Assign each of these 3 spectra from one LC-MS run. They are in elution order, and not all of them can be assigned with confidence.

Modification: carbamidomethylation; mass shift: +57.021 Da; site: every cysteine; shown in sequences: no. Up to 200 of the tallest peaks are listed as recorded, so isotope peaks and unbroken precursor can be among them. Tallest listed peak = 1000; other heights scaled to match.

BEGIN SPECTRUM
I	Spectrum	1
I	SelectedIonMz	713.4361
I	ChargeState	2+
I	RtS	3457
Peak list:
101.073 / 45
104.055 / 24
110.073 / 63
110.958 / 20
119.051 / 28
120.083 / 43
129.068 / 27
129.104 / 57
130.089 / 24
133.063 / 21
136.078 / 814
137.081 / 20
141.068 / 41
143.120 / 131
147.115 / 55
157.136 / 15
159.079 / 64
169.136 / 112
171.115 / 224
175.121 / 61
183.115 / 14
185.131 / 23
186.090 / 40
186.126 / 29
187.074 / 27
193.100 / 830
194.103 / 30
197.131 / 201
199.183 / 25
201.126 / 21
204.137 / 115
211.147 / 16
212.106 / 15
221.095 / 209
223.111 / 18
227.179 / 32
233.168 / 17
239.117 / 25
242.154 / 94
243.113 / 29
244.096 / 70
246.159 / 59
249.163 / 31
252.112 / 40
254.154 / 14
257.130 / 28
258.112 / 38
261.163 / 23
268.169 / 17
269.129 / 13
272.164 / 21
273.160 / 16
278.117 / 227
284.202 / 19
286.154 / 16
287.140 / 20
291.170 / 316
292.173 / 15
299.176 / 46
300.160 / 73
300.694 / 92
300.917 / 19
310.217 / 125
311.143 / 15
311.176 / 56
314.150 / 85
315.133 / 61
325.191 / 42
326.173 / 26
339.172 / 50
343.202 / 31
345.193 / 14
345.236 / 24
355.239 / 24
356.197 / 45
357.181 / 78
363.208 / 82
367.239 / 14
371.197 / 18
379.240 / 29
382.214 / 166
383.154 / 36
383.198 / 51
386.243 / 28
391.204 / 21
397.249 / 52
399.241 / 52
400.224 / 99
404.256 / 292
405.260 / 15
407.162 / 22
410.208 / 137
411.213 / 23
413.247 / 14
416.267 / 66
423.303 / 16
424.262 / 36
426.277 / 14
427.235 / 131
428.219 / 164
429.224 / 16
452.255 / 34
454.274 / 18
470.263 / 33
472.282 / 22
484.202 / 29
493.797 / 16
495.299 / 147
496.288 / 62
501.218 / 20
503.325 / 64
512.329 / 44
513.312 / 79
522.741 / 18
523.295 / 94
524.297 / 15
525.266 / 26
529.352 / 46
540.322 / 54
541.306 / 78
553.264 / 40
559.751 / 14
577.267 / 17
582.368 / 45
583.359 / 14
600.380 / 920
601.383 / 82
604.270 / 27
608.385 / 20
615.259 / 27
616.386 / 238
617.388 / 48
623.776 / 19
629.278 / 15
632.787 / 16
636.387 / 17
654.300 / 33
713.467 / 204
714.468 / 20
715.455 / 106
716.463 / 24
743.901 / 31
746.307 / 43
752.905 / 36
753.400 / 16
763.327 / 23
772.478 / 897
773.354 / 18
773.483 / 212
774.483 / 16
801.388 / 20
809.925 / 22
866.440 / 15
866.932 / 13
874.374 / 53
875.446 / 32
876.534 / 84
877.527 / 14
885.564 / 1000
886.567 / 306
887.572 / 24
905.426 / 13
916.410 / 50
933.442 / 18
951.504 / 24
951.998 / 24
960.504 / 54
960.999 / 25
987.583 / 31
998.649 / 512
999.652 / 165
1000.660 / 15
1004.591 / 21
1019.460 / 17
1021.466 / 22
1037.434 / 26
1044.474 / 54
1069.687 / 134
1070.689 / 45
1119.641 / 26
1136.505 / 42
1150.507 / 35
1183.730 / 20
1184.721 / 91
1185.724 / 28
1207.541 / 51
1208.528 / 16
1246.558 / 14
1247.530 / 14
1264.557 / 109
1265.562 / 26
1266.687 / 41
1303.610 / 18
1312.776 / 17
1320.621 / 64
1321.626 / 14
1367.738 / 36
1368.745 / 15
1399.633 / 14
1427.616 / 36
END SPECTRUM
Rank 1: LGAN[Deamidated]AILGVSIAVAR (near certain)
Mods: deamidation on N4
Theoretical neutral mass: 1424.8351 Da
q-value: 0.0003
Stretches of unproven order: A12-V13
Peaks accounted for:
- y9, 885.564
- y8, 772.478
- y10, 998.649
- y9 iso1, 886.567
- y6, 616.386
- b2, 171.115
- y8 iso1, 773.483
- y10 iso1, 999.652
- b5, 428.219
- b5-18, 410.208
- y11, 1069.687
- a2, 143.120
- y7, 715.455
- a5, 400.224
- b6-18, 523.295
- b3, 242.154
- y12, 1184.721
- a6, 513.312
- b6, 541.306
- b4, 357.181
- int. N[Deamidated]AI, 300.160
- int. GAN[Deamidated], 244.096
- y4, 416.267
- y1, 175.121
- int. GAN[Deamidated]A, 315.133
- y2, 246.159
- y4-17, 399.241
- b4-18, 339.172
- y6 iso1, 617.388
- y5, 529.352
- y11 iso1, 1070.689
- y5-17, 512.329
- int. AN[Deamidated]A, 258.112
- y12 iso1, 1185.724
- y7 iso1, 716.463
- int. AILG, 355.239
- y9 iso2, 887.572
- b5-18 iso1, 411.213
- int. SIA, 272.164
- int. ILG, 284.202
- int. AN[Deamidated]AI, 371.197
- y14, 1312.776
- b5 iso1, 429.224
- y8 iso2, 774.483
- b6-18 iso1, 524.297
- y10 iso2, 1000.660
- int. N[Deamidated]AIL, 413.247
- int. SIA-18, 254.154

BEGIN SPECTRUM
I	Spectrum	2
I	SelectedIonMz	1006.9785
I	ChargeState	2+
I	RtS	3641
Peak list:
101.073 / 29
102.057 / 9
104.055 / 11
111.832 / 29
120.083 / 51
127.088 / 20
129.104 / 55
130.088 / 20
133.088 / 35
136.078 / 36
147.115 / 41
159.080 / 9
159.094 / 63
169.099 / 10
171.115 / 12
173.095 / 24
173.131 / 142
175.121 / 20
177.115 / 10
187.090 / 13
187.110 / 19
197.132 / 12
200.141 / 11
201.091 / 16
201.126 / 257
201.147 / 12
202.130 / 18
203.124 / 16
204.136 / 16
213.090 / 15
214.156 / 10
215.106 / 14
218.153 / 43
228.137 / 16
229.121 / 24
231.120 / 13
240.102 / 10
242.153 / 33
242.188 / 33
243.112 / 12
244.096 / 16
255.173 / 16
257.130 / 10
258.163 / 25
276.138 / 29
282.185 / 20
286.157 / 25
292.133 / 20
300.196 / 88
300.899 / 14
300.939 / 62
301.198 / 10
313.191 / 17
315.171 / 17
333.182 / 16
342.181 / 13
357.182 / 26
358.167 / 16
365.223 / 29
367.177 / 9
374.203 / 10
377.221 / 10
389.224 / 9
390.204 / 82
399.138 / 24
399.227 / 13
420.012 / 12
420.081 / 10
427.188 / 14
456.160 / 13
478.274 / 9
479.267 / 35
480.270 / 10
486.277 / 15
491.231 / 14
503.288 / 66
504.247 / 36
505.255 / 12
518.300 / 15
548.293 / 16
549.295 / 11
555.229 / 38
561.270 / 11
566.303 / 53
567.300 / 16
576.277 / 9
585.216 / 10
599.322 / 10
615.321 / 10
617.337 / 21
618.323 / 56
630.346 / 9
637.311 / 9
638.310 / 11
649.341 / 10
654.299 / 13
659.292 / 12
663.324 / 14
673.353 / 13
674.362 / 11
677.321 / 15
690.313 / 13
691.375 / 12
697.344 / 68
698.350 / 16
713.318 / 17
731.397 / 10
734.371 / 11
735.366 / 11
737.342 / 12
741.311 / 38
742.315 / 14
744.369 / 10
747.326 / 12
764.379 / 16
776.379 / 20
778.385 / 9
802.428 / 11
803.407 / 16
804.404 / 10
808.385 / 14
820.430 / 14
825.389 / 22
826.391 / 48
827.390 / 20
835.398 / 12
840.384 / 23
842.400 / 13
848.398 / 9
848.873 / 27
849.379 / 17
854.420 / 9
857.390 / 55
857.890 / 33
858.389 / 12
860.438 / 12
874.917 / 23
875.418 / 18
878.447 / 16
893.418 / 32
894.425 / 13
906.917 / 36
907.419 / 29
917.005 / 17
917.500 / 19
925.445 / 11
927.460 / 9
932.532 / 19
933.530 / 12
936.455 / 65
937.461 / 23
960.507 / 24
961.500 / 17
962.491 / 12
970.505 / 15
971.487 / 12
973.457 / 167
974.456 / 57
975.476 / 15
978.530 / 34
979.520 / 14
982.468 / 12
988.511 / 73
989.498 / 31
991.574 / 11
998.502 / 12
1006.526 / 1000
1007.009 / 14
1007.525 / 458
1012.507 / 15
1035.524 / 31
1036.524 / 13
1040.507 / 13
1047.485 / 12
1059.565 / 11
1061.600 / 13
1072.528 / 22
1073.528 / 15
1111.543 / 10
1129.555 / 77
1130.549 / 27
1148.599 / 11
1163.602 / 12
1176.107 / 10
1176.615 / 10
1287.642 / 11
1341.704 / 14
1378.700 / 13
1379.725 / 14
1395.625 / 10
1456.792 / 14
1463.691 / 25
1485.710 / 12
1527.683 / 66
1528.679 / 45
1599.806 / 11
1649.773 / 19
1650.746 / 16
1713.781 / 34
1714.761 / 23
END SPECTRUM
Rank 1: TVVWN[Ammonia-loss]GPM[Oxidation]GVFEMSNFAK (likely)
Peaks accounted for:
- b2, 201.126
- y8, 973.457
- a2, 173.131
- b3, 300.196
- y10, 1129.555
- y6, 697.344
- y14, 1527.683
- imm W, 159.094
- y8 iso1, 974.456
- y1-18, 129.104
- y15^2, 857.390
- y5, 566.303
- imm F, 120.083
- y7, 826.391
- y14 iso1, 1528.679
- y2, 218.153
- y1, 147.115
- y16^2, 906.917
- y4, 479.267
- y15, 1713.781
- y15^2 iso1, 857.890
- y16^2 iso1, 907.419
- y3, 365.223
- y10 iso1, 1130.549
- y15-17^2, 848.873
- int. VW, 286.157
- y14-64, 1463.691
- int. VW-28, 258.163
- int. N[Ammonia-loss]GPM[Oxidation], 399.138
- y16-64^2, 874.917
- y15-64^2, 825.389
- y9, 1072.528
- b3-18, 282.185
- y1-17, 130.088
- y7 iso1, 827.390
- y15-64, 1649.773
- y16-64^2 iso1, 875.418
- b2 iso1, 202.130
- y15-17^2 iso1, 849.379
- y6 iso1, 698.350
- y5-18, 548.293
- y9 iso1, 1073.528
- b4, 486.277
- a10, 1012.507
- y7-18, 808.385
- b10, 1040.507
- y15^2 iso2, 858.389
- y5-18 iso1, 549.295
- imm M, 104.055
- y2-18, 200.141
- y4 iso1, 480.270
- b3 iso1, 301.198
- y10-18, 1111.543
- imm E, 102.057

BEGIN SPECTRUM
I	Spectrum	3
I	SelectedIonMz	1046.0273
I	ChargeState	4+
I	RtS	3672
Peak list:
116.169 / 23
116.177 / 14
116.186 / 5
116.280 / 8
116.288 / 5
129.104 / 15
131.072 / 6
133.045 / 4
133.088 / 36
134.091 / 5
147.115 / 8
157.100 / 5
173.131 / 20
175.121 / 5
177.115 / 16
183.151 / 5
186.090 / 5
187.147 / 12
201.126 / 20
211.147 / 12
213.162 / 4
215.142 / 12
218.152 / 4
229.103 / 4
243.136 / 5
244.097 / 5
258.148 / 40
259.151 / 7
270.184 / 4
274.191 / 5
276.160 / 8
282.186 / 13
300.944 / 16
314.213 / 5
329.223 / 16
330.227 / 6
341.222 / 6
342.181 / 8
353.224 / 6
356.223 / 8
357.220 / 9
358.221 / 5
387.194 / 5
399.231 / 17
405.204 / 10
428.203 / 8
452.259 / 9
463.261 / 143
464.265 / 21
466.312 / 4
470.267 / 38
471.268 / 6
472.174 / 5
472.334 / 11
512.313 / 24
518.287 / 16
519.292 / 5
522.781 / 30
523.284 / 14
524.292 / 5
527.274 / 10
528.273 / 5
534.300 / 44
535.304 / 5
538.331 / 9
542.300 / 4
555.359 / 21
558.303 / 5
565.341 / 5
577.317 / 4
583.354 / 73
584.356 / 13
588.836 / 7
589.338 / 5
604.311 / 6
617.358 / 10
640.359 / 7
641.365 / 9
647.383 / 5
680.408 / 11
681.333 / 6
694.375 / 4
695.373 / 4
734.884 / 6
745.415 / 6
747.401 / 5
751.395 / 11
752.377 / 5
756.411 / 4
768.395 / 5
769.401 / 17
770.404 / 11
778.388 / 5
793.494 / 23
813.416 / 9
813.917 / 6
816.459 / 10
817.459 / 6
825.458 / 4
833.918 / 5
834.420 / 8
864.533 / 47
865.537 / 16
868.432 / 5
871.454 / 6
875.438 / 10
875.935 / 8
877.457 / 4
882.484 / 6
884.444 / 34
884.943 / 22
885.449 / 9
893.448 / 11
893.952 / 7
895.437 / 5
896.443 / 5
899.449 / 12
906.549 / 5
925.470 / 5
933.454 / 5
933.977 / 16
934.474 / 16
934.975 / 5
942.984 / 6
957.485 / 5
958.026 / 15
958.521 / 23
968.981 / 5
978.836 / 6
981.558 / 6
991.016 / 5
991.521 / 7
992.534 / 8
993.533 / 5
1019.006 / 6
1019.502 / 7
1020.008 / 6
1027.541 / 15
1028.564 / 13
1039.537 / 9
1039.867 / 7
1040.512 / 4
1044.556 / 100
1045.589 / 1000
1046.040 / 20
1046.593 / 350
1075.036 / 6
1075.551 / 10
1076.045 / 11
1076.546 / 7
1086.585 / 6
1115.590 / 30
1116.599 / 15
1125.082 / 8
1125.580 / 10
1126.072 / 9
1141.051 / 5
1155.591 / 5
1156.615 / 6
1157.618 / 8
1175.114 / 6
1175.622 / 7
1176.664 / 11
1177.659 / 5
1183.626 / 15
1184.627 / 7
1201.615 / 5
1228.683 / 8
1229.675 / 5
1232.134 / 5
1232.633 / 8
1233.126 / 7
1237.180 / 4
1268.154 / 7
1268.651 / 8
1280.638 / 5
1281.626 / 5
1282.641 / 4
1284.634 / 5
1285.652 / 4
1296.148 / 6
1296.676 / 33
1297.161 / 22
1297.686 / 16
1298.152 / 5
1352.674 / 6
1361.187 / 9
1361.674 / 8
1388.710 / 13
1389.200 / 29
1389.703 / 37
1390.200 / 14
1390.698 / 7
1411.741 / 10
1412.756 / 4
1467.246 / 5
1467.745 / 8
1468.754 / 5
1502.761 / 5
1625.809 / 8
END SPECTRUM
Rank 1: TIVYNVNHEILDGSETVISGASCTTNCLAPM[Oxidation]AQVLEEK picked at isotope +1 (likely); TIVYNVNH[Oxidation]EILDGSETVISGASCTTNCLAPMAQVLEEK picked at isotope +1 (long shot); TIVYNVNHEILDGSETVISGASCTTN[Deamidated]CLAPM[Oxidation]AQVLEEK (long shot)
Organism: Carnobacterium divergens
Peaks accounted for (top candidate):
- y2-18, 258.148
- b16-18^2, 884.444
- b16-18^2 iso1, 884.943
- b14-18^2, 769.401
- b17-18^2, 933.977
- y4, 518.287
- b17-18^2 iso1, 934.474
- y1-18, 129.104
- b10, 1183.626
- b2, 215.142
- a2, 187.147
- b16^2, 893.448
- b12, 1411.741
- y7, 816.459
- y3, 405.204
- y5, 617.358
- b16-18^2 iso2, 885.449
- y2, 276.160
- y1, 147.115
- b15-18^2 iso1, 834.420
- b16^2 iso1, 893.952
- b18-17^2 iso1, 991.521
- y2-18 iso1, 259.151
- b10 iso1, 1184.627
- b17^2, 942.984
- y7 iso1, 817.459
- y6, 745.415
- b13^2, 734.884
- y3-18, 387.194
- b15-18^2, 833.918
- b3, 314.213
- b17-18^2 iso2, 934.975
- y4 iso1, 519.292
- b18-17^2, 991.016
- imm C(cam), 133.045
- b12 iso1, 1412.756

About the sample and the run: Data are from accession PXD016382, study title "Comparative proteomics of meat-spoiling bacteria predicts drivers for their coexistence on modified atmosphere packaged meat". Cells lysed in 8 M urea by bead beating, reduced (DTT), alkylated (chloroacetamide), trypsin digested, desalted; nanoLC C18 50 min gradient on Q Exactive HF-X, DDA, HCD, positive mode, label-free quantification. The sample: material: bacterial cells; medium: meat simulation medium; time: exponential growth phase. Enzyme: trypsin. Instrument = Q Exactive HF-X; fragmentation = HCD.